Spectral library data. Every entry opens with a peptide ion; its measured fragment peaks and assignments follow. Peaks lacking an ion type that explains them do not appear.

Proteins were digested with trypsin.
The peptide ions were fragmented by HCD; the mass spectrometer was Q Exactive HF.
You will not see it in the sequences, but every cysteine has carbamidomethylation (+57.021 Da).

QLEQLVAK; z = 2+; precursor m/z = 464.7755
-----
m=101.071 i=74 a1
m=102.055 i=133 immonium E
m=129.102 i=457 y1-H2O
m=130.086 i=219 y1-NH3
m=147.113 i=468 y1
m=214.154 i=203 a2
m=218.150 i=675 y2
m=224.141 i=107 b2-H2O
m=225.123 i=231 b2-NH3
m=240.098 i=120 int EQ-H2O
m=258.108 i=142 int EQ
m=317.219 i=322 y3
m=353.182 i=170 b3-H2O
m=354.162 i=81 b3-NH3
m=371.191 i=182 b3
m=430.302 i=286 y4
m=455.771 i=999 prec-H2O^2
m=481.238 i=165 b4-H2O
m=482.222 i=215 b4-NH3
m=541.336 i=179 y5-NH3
m=558.362 i=239 y5
m=594.327 i=312 b5-H2O
m=595.312 i=160 b5-NH3
m=669.393 i=85 y6-H2O
m=687.402 i=525 y6
m=693.389 i=141 b6-H2O
-----
Probability correct: 99%